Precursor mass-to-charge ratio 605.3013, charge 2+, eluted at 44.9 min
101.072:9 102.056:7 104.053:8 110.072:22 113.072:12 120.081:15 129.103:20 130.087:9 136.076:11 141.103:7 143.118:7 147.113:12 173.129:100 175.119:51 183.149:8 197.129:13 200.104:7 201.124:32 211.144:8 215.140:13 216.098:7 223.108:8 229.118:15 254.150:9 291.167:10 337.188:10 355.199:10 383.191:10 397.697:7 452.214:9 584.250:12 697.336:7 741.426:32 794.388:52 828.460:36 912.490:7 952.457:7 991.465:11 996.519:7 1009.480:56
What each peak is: {"104.053": "imm(M)", "136.076": "imm(Y)", "173.129": "a2", "175.119": "y1", "183.149": "PL-28 internal", "201.124": "b2", "211.144": "PL internal", "216.098": "GGT internal", "397.697": "y6^2+", "584.250": "y4", "697.336": "y5", "794.388": "y6", "952.457": "y8", "991.465": "y9-18", "1009.480": "y9"}
Plausible peptides:
1. SLGGTPLYMDR [99%]
Mods: none; Chemical formula: C52H84N14O17S; Error: +1.7 ppm; Matched intensity: 55%; Backbone bonds with an ion: 6 of 10; Protein match: Alanine--glyoxylate aminotransferase (AGXT, P21549); Position in protein: 187-197; Taxon: Homo sapiens; Observed mass: 1208.588 Da; Stretches of unproven order: S1-L2, G4-T5, Y8-D10

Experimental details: In terms of species, the sample is from Homo sapiens. The sample: material: liver tissue; method: LC-MS/MS, Q Exactive HF. Ion dissociation was performed by HCD.